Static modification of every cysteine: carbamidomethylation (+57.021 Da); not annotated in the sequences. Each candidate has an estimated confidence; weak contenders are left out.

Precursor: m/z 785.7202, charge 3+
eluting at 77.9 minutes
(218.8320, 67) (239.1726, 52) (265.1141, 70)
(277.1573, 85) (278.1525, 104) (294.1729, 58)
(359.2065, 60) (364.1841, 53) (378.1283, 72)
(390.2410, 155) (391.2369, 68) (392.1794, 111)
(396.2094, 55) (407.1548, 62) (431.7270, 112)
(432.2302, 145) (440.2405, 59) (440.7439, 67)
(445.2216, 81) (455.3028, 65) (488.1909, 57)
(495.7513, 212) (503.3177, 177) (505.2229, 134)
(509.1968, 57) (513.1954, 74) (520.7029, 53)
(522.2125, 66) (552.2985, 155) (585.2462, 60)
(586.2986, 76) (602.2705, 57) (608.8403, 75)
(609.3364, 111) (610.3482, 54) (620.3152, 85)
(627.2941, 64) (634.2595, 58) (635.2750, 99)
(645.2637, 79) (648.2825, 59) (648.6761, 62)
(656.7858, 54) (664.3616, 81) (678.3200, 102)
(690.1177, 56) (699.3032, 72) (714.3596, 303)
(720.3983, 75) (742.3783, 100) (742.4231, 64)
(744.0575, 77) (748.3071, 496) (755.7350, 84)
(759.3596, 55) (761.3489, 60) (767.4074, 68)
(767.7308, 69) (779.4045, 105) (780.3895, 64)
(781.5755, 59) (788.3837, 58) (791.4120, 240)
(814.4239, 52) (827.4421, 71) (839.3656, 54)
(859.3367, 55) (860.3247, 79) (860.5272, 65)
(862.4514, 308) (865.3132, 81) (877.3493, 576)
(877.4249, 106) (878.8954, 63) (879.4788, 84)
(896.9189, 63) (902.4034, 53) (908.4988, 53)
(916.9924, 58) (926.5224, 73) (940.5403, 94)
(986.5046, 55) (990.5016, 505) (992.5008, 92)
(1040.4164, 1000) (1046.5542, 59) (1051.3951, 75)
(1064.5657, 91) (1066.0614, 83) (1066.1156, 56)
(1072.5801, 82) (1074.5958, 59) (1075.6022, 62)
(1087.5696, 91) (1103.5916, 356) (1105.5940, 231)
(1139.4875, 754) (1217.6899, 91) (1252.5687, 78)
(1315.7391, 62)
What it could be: {"YLLLCQAQLLVYENEDDQK": "99%"}
Cleavages seen: 13 of 18
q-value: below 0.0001
Protein match: Pleckstrin homology domain-containing family O member 2 (PLEKHO2, Q8TD55)
Species: Homo sapiens
Peak annotations: 277.16 b2; 390.24 b3; 392.18 internal VYE; 407.15 internal YEN; 488.19 y4-17; 503.32 b4; 505.22 y4; 520.70 y8^2+; 634.26 y5; 748.31 y6; 791.41 b6; 859.34 y7-18; 860.32 y7-17; 862.45 b7; 877.35 y7; 990.50 b8; 1040.42 y8; 1103.59 b9; 1139.49 y9; 1252.57 y10; 1315.74 b11

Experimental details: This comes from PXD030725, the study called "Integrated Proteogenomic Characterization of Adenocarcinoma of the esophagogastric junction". The sample originates from Homo sapiens. Recorded for this sample: material: esophagogastric junction tissue. Proteins were proteolysed with trypsin. Which instrument? autoflex.